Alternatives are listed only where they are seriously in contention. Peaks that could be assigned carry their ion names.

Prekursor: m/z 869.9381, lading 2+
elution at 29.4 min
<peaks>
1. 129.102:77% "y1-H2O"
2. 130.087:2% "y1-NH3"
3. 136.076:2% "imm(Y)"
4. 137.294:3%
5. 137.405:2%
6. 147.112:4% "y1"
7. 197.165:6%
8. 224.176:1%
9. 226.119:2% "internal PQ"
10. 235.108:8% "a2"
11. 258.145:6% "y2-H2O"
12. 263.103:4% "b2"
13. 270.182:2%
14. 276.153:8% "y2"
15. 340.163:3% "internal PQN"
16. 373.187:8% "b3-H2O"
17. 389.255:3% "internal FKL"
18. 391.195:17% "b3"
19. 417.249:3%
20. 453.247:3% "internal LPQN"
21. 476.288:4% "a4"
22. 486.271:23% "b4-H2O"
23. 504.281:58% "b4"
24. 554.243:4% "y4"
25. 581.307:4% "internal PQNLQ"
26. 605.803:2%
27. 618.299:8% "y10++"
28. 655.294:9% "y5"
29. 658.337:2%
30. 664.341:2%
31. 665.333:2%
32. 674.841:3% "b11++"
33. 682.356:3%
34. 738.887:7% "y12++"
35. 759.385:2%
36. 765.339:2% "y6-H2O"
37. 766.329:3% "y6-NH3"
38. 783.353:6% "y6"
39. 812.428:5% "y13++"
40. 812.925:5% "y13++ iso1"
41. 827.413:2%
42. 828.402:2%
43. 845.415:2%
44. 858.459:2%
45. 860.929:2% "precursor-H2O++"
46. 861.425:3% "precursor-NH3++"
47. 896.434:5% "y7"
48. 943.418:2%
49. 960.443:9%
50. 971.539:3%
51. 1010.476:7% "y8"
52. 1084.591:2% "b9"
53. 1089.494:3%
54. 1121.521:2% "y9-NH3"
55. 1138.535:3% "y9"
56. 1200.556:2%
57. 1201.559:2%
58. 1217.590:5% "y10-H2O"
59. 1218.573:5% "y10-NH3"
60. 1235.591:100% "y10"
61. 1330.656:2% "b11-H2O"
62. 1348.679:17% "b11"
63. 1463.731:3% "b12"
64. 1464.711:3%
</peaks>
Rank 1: DFKLPQNLQTYDEK
Confidence: confident, 99%
Molecular formula: C78H119N19O26 | Calculated mass: 1737.8574 Da | Precursor error: +2.5 ppm | Explained intensity: 88% | Protein's organism: Cellulophaga lytica | Precursor neutral mass: 1737.862 Da | Residues the ladder does not order: none

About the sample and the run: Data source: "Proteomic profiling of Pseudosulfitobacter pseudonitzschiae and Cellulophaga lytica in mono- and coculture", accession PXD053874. The study's record names Cellulophaga lytica and Pseudosulfitobacter pseudonitzschiae. The study examines how coculture on agar affects the proteomes of the marine bacteria Pseudosulfitobacter pseudonitzschiae SW and Cellulophaga lytica PlyA2, which interact through microbial hitchhiking. Monocultures of each strain and cocultures were grown on rich marine agar, with four biological replicate plates per condition, and analysed by label-free shotgun proteomics. Conditions of this sample: material: cells from agar colonies; medium: RMAR agar (1.2% agar). Digest: trypsin. Instrument: Orbitrap Exploris 480 (fragmentation by HCD).